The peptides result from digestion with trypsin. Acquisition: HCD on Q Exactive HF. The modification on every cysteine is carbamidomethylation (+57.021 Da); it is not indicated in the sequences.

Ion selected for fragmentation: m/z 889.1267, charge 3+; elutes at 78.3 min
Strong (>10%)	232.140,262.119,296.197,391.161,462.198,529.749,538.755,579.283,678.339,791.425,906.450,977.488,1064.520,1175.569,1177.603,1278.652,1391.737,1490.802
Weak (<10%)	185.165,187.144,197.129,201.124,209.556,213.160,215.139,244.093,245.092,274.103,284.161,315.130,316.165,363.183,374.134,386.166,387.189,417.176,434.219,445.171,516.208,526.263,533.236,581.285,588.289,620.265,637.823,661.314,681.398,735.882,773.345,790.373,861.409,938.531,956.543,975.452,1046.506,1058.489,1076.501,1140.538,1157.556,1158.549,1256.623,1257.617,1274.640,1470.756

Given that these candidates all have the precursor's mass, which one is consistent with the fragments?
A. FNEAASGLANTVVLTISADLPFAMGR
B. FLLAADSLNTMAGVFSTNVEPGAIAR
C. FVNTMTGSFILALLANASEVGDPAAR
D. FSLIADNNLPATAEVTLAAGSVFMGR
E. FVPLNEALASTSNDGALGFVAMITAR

Candidate A.

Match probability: 0.99
Fragment matches:
185.17 → int(VL-CO)
187.14 → int(LT-CO)
197.13 → int(LT-H2O)
201.12 → int(TV)
213.16 → int(VL)
215.14 → int(LT)
232.14 → y(2)
244.09 → int(NE)
245.09 → b(2)-NH3
262.12 → b(2)
274.10 → int(SAD)
315.13 → int(NEA)
316.17 → int(PFA)
363.18 → y(3)
374.13 → b(3)-NH3
386.17 → int(NEAA)
387.19 → int(ISAD)
391.16 → b(3)
434.22 → y(4)
445.17 → b(4)-NH3
462.20 → b(4)
516.21 → b(5)-NH3
533.24 → b(5)
581.29 → y(5)
620.27 → b(6)
661.31 → y(6)-NH3
678.34 → y(6)
773.35 → b(8)-NH3
790.37 → b(8)
791.43 → y(7)
861.41 → b(9)
906.45 → y(8)
975.45 → b(10)
977.49 → y(9)
1046.51 → y(10)-H2O
1058.49 → b(11)-H2O
1064.52 → y(10)
1076.50 → b(11)
1157.56 → b(12)-H2O
1158.55 → b(12)-NH3
1175.57 → b(12)
1177.60 → y(11)
1256.62 → b(13)-H2O
1257.62 → b(13)-NH3
1274.64 → b(13)
1278.65 → y(12)
1391.74 → y(13)
1470.76 → b(15)-H2O
1490.80 → y(14)